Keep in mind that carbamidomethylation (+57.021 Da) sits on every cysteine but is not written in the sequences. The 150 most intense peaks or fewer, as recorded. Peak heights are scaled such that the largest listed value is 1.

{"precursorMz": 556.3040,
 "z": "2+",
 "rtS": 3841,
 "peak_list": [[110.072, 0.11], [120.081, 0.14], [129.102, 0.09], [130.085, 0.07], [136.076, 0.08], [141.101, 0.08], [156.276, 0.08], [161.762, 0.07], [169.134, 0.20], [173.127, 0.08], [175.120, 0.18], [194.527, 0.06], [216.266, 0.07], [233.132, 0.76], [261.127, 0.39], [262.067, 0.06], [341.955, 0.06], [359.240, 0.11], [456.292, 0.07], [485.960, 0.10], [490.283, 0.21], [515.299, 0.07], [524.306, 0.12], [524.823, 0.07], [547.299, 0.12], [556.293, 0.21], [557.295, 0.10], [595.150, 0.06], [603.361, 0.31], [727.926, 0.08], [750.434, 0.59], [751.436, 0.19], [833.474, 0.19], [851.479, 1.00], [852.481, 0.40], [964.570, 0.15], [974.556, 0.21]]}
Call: M(ox)LTFLMLAR - 0.99
Modified residues: oxidation on M1
Bonds covered: 7 of 8
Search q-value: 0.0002
Order taken from the database: L7-A8
Peak identities:
y1	175.120
y3	359.240
y4	490.283
y5	603.361
y6	750.434
y7	851.479
y8	964.570
b2	261.127
y7-H2O	833.474
a2	233.132
parent-CH4SO^2+	524.306
parent-H2O^2+	547.299
imm. F	120.081
y6 iso1	751.436
y7 iso1	852.481

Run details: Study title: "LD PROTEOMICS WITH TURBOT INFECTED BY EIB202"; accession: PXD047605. Origin (species): Scophthalmus maximus. Sample details: material: liver lipid droplets; time: 48 hours post-injection; treatment: PBS injection (control). Enzyme: trypsin. The instrument in this experiment was Q Exactive HF; ions were fragmented by HCD.